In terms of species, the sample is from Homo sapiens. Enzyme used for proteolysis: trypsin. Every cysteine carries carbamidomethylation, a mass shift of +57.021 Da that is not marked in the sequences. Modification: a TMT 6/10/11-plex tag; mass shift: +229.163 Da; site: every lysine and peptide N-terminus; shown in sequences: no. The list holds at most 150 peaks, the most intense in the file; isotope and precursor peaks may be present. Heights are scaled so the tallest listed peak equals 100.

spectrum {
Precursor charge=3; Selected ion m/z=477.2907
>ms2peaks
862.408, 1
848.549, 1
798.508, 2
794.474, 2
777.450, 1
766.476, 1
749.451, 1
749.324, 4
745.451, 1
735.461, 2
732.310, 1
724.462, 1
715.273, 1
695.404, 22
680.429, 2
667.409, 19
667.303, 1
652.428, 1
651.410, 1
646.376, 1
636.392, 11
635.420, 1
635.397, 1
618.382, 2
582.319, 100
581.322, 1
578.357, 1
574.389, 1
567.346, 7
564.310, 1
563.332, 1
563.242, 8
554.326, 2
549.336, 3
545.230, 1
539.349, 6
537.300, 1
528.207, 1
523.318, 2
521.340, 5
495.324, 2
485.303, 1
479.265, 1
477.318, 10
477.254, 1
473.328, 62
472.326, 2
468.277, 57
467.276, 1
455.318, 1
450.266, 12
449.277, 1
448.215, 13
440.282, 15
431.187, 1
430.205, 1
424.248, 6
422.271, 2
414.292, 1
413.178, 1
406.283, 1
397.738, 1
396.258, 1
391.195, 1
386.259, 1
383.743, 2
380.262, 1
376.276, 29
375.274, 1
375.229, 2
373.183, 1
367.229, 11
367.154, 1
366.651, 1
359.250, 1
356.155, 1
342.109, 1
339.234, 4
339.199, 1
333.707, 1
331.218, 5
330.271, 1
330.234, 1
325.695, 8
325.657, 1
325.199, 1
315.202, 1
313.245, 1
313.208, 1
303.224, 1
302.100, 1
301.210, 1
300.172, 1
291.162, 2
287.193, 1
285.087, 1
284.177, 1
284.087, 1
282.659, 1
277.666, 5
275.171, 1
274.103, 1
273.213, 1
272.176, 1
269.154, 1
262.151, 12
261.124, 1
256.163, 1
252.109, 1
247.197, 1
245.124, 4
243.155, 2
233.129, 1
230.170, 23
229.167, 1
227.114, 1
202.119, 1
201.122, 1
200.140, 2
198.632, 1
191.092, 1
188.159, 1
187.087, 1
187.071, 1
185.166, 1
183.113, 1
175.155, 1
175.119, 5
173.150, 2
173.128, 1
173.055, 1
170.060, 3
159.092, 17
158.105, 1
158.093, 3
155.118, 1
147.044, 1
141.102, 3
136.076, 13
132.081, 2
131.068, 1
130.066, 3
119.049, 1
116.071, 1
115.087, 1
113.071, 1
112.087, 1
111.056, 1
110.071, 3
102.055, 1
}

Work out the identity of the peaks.
110.07 -> imm(H) | 136.08 -> imm(Y) | 230.17 -> intact tag | 233.13 -> internal-YP-28 | 252.11 -> internal-HN | 261.12 -> internal-YP | 282.66 -> b3-18^2 | 303.22 -> a1 | 331.22 -> b1 | 339.20 -> b4-18^2 | 359.25 -> y1-17 | 376.28 -> y1 | 397.74 -> b5^2 | 440.28 -> a2 | 450.27 -> b2-18 | 455.32 -> y2-18 | 468.28 -> b2 | 473.33 -> y2 | 554.33 -> a3 | 564.31 -> b3-18 | 582.32 -> b3 | 618.38 -> y3-18 | 636.39 -> y3 | 667.41 -> a4 | 695.40 -> b4 | 735.46 -> y4 | 766.48 -> a5 | 777.45 -> b5-17 | 794.47 -> b5 | 848.55 -> y5

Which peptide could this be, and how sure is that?
1. THNLVYPK (prob. 0.99)

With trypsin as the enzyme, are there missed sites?
None were missed.

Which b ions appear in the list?
b1, b2, b3, b4 and b5.

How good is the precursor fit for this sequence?
The expected m/z is 477.2904, making the error +0.6 ppm.